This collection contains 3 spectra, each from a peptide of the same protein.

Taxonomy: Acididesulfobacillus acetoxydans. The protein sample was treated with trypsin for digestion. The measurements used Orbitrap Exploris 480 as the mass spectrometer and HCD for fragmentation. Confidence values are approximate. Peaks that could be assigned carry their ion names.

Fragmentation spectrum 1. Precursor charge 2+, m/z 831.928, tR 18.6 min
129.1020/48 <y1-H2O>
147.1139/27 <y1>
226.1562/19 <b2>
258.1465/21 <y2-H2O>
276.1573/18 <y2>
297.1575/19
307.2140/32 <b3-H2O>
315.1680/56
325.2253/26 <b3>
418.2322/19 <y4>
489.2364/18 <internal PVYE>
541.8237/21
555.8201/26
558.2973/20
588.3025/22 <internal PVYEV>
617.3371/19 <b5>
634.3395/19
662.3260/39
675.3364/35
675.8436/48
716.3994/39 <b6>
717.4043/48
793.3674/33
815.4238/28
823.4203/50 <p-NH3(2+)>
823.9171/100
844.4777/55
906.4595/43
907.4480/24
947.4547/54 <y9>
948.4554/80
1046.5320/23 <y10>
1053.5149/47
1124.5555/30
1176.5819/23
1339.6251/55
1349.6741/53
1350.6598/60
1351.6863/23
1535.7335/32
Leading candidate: KPVYEVPEATMAAEK - 0.99
Another precursor seems to contribute: KGEPQAFLMGNSATGR (2+), giving b3 315.1680, y7 662.3260, y8 793.3674, y10 1053.5149, y11 1124.5555, y13 1349.6741, y15 1535.7335

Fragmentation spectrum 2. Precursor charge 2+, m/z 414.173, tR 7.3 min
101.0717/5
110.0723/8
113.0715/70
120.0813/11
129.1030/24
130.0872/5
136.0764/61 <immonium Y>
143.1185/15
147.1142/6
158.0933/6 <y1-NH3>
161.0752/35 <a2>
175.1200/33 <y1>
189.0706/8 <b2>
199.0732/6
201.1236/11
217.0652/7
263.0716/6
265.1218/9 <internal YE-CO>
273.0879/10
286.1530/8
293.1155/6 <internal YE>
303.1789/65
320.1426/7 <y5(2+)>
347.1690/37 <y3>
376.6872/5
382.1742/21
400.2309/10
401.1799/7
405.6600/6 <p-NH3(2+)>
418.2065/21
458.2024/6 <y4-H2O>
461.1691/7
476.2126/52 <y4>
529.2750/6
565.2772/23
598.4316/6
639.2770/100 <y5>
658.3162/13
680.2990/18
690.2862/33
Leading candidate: GMYEGDR - 0.95

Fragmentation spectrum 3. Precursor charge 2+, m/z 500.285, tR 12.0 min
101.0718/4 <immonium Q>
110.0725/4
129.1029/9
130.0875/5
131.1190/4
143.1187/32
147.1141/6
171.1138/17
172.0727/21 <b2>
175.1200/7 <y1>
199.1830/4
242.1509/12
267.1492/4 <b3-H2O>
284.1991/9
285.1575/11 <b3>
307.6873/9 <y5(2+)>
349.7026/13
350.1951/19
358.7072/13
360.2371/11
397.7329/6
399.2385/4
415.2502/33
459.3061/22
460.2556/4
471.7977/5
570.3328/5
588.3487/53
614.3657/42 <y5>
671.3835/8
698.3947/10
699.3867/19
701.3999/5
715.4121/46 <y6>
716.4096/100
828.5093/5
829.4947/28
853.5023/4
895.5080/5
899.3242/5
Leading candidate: NGITPQTIR - 0.99
Another precursor seems to contribute: GLIQEVGRK (2+), giving y1 147.1141, b2 171.1138, b3 284.1991, y3 360.2371, y4 459.3061, y5 588.3487, y6 716.4096, y7 829.4947

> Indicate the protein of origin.
UvrABC system protein B (uvrB, A0A8S0XAC8).

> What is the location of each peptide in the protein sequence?
GMYEGDR (347-353), NGITPQTIR (579-587), KPVYEVPEATMAAEK (588-602).

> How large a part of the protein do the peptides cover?
In residues: 31 of 694, or 4%.